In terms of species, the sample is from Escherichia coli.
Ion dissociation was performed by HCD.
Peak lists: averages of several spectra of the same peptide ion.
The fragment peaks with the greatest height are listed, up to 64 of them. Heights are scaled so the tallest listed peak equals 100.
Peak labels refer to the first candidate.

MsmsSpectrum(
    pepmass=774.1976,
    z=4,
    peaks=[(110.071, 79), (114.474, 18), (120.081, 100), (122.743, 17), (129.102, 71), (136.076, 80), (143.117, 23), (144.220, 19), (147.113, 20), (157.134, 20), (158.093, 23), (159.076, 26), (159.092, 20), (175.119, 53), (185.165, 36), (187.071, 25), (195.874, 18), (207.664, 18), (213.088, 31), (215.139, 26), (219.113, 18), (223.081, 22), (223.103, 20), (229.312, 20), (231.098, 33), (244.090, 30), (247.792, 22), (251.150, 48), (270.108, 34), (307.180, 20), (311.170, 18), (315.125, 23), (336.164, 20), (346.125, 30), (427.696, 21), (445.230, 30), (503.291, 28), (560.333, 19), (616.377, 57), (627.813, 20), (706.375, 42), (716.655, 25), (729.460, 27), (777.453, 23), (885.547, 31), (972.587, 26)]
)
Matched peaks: y1 175.119, y4 503.291, y5 616.377, y6 729.460, y8 885.547, y9 972.587, b2 251.150, b4 445.230, y1-NH3 158.093, Imm-H 110.071, Imm-F 120.081
Possible identities:
1. HLGHPVKLEIEPGRFLVAQSGVLITQVR, highly likely
Modified residues: none
Formula: C141H233N41O37
Order not fixed by the main ion series: H1-L2, G3-H4, P5-Q19, G21-V22, T25-V27